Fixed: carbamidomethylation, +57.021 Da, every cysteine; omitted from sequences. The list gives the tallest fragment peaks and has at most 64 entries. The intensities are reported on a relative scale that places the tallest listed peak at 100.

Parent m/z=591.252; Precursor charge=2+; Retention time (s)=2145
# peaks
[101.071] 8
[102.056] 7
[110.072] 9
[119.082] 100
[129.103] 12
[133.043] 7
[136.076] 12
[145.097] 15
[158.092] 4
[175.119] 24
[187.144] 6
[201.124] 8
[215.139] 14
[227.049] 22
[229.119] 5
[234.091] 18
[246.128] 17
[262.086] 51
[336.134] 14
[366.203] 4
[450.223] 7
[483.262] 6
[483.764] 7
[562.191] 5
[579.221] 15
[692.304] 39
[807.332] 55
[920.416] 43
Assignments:
175.119	y1 +R
579.221	y4 +N(+0.98)EC
692.304	y5 +I
807.332	y6 +D
920.416	y7 +I
262.086	b2 +TC
158.092	y1-NH3
562.191	y4-NH3
234.091	a2
201.124	internal ID-CO
229.119	internal ID
102.056	E immonium
133.043	C(cam) immonium
Suggested sequence: TCIDIN(+0.98)ECR (90%)
Matched intensity: 53% | Backbone bonds with an ion: 5 of 8 | Source protein: Fibulin-1 (FBLN1, A0A3Q2GXX5) | Position in protein: 398-406 | Precursor neutral mass: 1180.489 Da | Order not shown by the fragments: T1-C2, N6-C8

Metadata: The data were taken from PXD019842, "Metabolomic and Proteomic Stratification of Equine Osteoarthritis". The sample analysed here came from Equus caballus. The sample: material: synovial fluid; extract: ProteoMiner depleted. Peptides were produced with trypsin as the protease. Spectra were acquired on Q Exactive.